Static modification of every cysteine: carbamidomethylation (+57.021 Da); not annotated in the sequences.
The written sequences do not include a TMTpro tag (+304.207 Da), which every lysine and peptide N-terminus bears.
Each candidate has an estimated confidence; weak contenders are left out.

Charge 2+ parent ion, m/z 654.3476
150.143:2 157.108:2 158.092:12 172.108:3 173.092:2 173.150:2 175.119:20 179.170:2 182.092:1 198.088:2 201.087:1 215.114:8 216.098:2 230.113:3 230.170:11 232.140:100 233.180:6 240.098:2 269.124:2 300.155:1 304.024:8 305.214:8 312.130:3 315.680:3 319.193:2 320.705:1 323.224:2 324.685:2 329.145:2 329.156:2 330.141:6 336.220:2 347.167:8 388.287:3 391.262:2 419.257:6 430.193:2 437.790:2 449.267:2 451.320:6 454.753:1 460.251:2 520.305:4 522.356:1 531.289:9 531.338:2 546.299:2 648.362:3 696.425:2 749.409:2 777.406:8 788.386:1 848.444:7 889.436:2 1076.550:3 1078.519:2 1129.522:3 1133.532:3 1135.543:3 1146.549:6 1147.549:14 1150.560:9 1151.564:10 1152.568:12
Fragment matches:
y(2)	232.140
y(1)	175.119
y(1)-17	158.092
y(5)	531.289
y(3)	347.167
tag ion	305.214
y(2)-17	215.114
b(4)	777.406
b(5)	848.444
b(1)	419.257
y(3)-17	330.141
b(2)	520.305
b(3)	648.362
b(7)	1076.550
internal TQ	230.113
internal EA-28	173.092
a(4)	749.409
internal TQEA	430.193
y(4)	460.251
y(8)	889.436
internal QEA	329.145
y(1)-18	157.108
a(1)	391.262
y(3)-18	329.156
internal EA	201.087
internal AIN(deam)	300.155
y(7)	788.386
Leading candidate: NTQEAIN(deam)GR (99%)
PTMs: deamidation on N7; Mass error: +0.4 ppm; Share of listed intensity explained: 61%; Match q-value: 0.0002; From protein: Inter alpha-trypsin inhibitor, heavy chain 4 (Itih4, F7EYF5); Organism: Rattus norvegicus; Order not shown by the fragments: none

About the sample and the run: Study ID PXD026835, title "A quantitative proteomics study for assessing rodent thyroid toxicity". Taxonomy: Rattus norvegicus. Conditions of this sample: strain: Wistar (RjHan:WI), male; material: liver; fraction: 2. The proteins were cleaved with trypsin. Recorded with HCD fragmentation (instrument: Q Exactive HF).